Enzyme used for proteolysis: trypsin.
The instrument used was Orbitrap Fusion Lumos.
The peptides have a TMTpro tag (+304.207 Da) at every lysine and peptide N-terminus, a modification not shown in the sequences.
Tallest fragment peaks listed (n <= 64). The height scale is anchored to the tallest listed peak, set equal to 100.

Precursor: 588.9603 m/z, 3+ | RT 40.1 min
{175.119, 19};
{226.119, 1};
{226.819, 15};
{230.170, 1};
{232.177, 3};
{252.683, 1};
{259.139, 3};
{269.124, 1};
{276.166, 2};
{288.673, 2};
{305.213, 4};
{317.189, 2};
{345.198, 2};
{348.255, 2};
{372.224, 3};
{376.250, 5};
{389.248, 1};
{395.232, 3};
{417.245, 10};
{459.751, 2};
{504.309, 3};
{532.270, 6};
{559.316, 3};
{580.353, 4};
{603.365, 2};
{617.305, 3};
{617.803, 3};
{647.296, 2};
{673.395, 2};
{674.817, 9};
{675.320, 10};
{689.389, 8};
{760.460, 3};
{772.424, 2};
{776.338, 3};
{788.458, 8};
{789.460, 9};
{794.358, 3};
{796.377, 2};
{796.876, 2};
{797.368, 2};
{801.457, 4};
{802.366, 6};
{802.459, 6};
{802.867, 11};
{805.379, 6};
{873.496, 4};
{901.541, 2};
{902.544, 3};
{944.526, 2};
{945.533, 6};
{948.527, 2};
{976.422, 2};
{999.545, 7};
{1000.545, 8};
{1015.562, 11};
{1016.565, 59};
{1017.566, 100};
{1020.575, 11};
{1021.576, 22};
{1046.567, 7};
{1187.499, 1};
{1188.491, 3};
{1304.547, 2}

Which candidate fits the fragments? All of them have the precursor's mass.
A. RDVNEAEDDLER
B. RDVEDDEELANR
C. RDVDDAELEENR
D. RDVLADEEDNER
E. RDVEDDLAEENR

Candidate A. Series b and y, matched ions: 13 for A, 3 for B, 3 for C, 3 for D and 3 for E.

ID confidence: firm, 99%
Peak assignments: 175.119: y1, 288.673: b2(2+), 305.213: intact tag, 395.232: b4(2+), 417.245: y3, 459.751: b5(2+), 532.270: y4, 559.316: b2-NH3, 617.305: b8(2+), 617.803: b8(2+) iso1, 647.296: y5, 674.817: b9(2+), 675.320: b9(2+) iso1, 772.424: b4-NH3, 776.338: y6, 789.460: b4, 976.422: y8, 1304.547: y11
Likely co-fragmented peptide: AQAGGVLTR (2+), giving 276.166: y2, 389.248: y3, 504.309: b2, 673.395: y7, 689.389: b5, 788.458: b6, 801.457: y8, 901.541: b7